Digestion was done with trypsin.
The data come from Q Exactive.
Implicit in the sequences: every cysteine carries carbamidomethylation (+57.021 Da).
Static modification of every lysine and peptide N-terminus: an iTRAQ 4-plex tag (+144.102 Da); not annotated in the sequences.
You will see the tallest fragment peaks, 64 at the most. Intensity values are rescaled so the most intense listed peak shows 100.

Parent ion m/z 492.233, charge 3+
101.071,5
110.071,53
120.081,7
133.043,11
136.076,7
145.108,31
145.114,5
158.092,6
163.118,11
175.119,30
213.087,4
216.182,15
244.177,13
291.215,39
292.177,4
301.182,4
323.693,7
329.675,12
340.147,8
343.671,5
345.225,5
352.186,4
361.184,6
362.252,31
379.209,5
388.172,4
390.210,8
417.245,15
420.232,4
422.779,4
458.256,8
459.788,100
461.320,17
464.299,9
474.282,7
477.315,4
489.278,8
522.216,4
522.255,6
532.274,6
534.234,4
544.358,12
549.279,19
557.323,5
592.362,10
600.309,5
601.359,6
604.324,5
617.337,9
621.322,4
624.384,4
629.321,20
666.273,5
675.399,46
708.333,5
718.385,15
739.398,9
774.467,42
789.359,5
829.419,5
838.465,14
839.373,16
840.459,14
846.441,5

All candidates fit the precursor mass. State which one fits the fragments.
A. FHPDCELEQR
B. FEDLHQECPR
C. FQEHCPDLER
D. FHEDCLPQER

Choose C, FQEHCPDLER.

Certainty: high
Assigned peaks: 101.071 -> Imm-Q | 110.071 -> Imm-H | 120.081 -> Imm-F | 133.043 -> Imm-C(cam) | 145.108 -> intact tag | 158.092 -> y1-NH3 | 175.119 -> y1 | 292.177 -> b1 | 343.671 -> b4 2+ | 417.245 -> y3 | 420.232 -> b2 | 532.274 -> y4 | 549.279 -> b3 | 629.321 -> y5 | 789.359 -> y6